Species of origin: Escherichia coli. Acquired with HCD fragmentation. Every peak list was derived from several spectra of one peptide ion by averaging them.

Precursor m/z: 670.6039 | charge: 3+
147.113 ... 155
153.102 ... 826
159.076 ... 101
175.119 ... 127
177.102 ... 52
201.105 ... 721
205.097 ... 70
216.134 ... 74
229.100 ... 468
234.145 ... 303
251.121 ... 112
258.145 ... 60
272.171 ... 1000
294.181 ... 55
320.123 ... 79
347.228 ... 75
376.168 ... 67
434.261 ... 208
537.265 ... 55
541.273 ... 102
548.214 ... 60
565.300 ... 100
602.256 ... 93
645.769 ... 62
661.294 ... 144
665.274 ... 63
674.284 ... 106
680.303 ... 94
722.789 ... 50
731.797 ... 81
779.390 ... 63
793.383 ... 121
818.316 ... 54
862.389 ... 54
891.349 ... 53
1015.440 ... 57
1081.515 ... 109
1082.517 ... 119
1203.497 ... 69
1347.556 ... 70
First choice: PMFGDN(deam)GSGM(ox)HC(cam)HMSLSK [90%]; else PMFGDN(deam)GSGMHC(cam)HM(ox)SLSK [10%]
Modified residues: deamidation on N6, oxidation on M10 and carbamidomethylation on C12
Theoretical neutral mass: 2008.7900 Da
Bond coverage: 12 of 17
Protein: Glutamine synthetase (glnA, P0A9C5)
Protein's organism: Escherichia coli
Stretches of unproven order: P1-M2, G4-D5, G9-H11, C12-H13
Interpreted peaks under the best match:
a2 201.105
b2 229.100
y2 234.145
y4 434.261
y1 147.113
y12++ 674.284
y5 565.300
y10++ 602.256
y13++ 731.797
int FGD 320.123
y3 347.228
y2-H2O 216.134
int FG 205.097
y12 1347.556
y10 1203.497
b3 376.168
y12-H2O++ 665.274
y11++ 645.769
b5 548.214
y7 862.389
y16++ 891.349
int FG-CO 177.102
y13-H2O++ 722.789